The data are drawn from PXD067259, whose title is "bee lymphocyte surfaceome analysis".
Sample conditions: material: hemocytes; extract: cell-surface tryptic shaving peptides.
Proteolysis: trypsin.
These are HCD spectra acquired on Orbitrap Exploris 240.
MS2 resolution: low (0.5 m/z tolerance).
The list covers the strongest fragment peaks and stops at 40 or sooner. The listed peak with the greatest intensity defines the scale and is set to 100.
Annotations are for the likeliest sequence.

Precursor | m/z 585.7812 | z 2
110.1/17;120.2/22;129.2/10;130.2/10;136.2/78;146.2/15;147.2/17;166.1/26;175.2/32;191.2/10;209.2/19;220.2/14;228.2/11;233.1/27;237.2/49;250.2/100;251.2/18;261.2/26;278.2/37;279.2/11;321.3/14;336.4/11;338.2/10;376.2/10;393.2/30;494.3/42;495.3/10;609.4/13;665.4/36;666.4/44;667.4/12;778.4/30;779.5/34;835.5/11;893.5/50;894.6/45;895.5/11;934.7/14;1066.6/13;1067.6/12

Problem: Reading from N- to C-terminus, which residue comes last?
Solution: R (arginine).

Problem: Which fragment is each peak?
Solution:
a2: 250.2
Y immonium: 136.2
y8: 893.5
y4: 494.3
b2: 278.2
y6: 665.4
y1: 175.2
b3: 393.2
y7: 778.4
b2-17: 261.2
y2-17: 321.3
b3-17: 376.2
y2: 338.2
y4 M+1: 495.3

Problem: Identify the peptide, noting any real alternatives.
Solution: NYDLGNGVYR
Assignment confidence: very high, 99%
Other contenders: -

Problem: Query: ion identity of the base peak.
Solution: Identity of m/z 250.2: a2 - the first 2 residues (NY), charge 1+, minus CO.

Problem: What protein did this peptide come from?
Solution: Large ribosomal subunit protein eL6 (409479, A0A7M7GLH5), residues 36 to 45.

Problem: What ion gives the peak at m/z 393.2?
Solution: The ion at m/z 393.2 is b3, corresponding to the first 3 residues (NYD), charge 1+.

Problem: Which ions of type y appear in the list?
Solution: y1, y2, y4, y6, y7 and y8.